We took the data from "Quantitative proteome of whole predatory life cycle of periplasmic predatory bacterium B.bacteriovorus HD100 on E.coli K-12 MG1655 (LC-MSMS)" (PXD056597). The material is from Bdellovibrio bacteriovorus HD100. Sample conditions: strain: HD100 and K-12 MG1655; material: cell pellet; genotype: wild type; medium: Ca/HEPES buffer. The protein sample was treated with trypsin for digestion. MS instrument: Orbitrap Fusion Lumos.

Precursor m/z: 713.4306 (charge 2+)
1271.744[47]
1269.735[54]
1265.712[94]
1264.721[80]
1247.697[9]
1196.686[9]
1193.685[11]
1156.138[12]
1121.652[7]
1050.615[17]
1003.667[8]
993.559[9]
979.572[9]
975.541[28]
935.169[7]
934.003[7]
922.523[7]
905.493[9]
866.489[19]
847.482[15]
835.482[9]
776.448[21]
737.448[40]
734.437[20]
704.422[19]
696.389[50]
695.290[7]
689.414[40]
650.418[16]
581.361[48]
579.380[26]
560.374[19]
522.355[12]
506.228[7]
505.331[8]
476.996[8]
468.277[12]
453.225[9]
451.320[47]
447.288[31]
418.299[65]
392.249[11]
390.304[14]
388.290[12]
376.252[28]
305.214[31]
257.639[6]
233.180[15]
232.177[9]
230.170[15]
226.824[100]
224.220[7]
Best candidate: (tmtpro)-AALESAQK(tmtpro)
Certainty: 0.99
PTMs: a TMTpro tag on the N-terminus and a TMTpro tag on K8 | Formula: C50[13C]14H110N12[15N]4O19 | Monoisotopic mass: 1424.8484 Da | Share of listed intensity explained: 33% | Backbone bonds with an ion: 7 of 7 | Organism: Bdellovibrio bacteriovorus | Neutral mass: 1424.847 Da
Fragment annotation:
- cleaved tag, 305.214
- b1, 376.252
- b2, 447.288
- y1, 451.320
- b3, 560.374
- y2, 579.380
- y3, 650.418
- b4, 689.414
- parent-H2O++, 704.422
- y4, 737.448
- b5, 776.448
- b6, 847.482
- y5, 866.489
- b7, 975.541
- y6, 979.572
- y7, 1050.615